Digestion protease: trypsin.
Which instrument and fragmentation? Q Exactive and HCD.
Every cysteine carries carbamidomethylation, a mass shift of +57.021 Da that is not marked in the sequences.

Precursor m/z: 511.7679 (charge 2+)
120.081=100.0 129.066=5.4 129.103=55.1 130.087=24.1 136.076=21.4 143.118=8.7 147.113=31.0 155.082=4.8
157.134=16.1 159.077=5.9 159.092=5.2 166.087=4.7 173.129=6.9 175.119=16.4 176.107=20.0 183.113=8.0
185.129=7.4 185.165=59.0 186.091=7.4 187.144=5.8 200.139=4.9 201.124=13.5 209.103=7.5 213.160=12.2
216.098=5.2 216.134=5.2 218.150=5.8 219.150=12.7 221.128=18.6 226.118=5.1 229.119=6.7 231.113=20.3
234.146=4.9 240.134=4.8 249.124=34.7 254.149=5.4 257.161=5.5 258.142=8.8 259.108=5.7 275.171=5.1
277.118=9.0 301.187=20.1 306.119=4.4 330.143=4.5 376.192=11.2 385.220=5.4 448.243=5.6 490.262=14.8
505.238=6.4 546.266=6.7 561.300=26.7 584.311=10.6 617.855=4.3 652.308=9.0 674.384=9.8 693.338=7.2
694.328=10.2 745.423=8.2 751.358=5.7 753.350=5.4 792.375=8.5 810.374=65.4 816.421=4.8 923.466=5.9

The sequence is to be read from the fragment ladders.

Precursor: m/z 511.7679; charge: 2+; neutral mass: 1021.521 Da.

In the y series, reading runs from the C-terminus and begins at water plus a proton (19.018):
y1 175.119: +156.101 = R
y3 376.192: +201.073 = a gap that could be N + S
y4 505.238: +129.046 = E
y5 652.308: +147.070 = F
y6 753.350: +101.042 = T
y7 810.374: +57.024 = G
y8 923.466: +113.092 = L/I
Difference between MH+ and the last y ion: 99.06 = V

These steps get as far as VLGTFE{201.073}R, leaving the gaps open. L stands for leucine or isoleucine, which have the same mass.

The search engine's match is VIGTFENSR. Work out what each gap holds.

The gap of 201.073 is NS, calculated 201.075.
The peptide's calculated mass is 1021.519 Da.

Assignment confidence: 0.99
Peak labels: F immonium = 120.081, y1 = 175.119, a2 = 185.165, b2 = 213.160, y3 = 376.192, y4 = 505.238, y5 = 652.308, y6 = 753.350, y7-H2O = 792.375, y7 = 810.374, y8 = 923.466